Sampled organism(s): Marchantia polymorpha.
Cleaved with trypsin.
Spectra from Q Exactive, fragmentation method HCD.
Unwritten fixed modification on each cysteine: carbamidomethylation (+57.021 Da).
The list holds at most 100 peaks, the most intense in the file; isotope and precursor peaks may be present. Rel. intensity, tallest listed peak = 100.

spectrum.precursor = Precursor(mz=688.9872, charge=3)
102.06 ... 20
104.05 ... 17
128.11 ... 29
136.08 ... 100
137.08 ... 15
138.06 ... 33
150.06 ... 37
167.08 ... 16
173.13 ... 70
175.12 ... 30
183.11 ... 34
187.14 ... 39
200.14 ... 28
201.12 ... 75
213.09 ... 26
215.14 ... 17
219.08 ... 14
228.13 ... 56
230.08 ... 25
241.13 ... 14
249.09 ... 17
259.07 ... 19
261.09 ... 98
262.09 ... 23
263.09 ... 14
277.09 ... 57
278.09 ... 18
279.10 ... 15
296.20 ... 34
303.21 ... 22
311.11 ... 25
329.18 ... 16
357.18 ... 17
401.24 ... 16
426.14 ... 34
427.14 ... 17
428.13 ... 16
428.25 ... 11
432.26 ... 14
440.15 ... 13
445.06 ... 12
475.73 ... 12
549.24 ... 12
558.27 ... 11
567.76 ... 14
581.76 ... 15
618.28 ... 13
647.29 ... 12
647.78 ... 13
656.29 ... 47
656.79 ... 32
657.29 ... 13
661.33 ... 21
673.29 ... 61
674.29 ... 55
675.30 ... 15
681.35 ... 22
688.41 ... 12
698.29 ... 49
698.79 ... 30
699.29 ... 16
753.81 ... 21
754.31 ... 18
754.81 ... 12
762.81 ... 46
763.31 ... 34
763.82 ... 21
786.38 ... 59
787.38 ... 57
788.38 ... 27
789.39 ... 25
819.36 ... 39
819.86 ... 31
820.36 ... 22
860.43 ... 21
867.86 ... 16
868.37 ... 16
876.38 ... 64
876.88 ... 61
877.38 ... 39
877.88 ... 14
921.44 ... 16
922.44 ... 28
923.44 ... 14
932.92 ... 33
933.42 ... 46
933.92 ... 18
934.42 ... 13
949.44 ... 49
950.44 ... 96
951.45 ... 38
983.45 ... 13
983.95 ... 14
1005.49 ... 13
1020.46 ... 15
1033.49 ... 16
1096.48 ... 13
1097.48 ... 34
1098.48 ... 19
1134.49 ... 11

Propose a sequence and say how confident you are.
VTINLECTNCAQNDEKR 0.99

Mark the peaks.
immonium E	102.06
a2	173.13
y1	175.12
b2-18	183.11
b2	201.12
b3-18	296.20
y2	303.21
internal TIN	329.18
internal NLE	357.18
b4	428.25
y3	432.26
y10^2	618.28
y5	661.33
y11^2	698.29
y11^2 iso1	698.79
y11^2 iso2	699.29
y12-18^2	753.81
y12-18^2 iso1	754.31
y12-18^2 iso2	754.81
y12^2	762.81
y12^2 iso1	763.31
y12^2 iso2	763.82
y13^2	819.36
y13^2 iso1	819.86
y13^2 iso2	820.36
y7	860.43
y14-17^2	867.86
y14-17^2 iso1	868.37
y14^2	876.38
y14^2 iso1	876.88
y14^2 iso2	877.38
y14^2 iso3	877.88
y15^2	932.92
y15^2 iso1	933.42
y15^2 iso2	933.92
y15^2 iso3	934.42
y16^2	983.45
y16^2 iso1	983.95
y8	1020.46
y9	1134.49

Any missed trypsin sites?
1, C-terminal to K16.

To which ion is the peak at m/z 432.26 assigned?
For m/z 432.26, the assignment is y3: the last 3 residues (EKR), charge 1+.

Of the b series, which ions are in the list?
b2 and b4.

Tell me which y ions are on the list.
y1, y2, y3, y5, y7, y8, y9, y10, y11, y12, y13, y14, y15 and y16.